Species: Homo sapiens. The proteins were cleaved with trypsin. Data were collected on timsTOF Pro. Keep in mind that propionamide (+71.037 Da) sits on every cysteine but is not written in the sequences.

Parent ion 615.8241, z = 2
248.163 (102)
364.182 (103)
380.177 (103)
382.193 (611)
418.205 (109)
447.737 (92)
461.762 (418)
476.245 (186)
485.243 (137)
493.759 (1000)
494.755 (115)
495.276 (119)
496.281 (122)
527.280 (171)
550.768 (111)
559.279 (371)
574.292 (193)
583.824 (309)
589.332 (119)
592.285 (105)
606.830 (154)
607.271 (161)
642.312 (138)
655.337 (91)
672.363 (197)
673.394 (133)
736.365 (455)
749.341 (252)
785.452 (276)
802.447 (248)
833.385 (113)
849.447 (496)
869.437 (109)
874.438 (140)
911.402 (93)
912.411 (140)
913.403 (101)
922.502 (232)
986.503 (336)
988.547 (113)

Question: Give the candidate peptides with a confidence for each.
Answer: IMHLM(+15.99)INNTK
Est. probability: 0.99
Could also be: n/a

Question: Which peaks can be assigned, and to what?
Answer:
* 493.759 = y8^2
* 382.193 = b3
* 849.447 = y7
* 736.365 = y6
* 461.762 = y8-CH4SO^2
* 559.279 = y9^2
* 986.503 = y8
* 583.824 = prec-CH4SO^2
* 785.452 = y7-CH4SO
* 476.245 = y4
* 527.280 = y9-CH4SO^2
* 642.312 = b5
* 485.243 = y8-NH3^2
* 495.276 = b4
* 589.332 = y5
* 550.768 = y9-NH3^2
* 869.437 = b7
* 364.182 = b3-H2O
* 248.163 = y2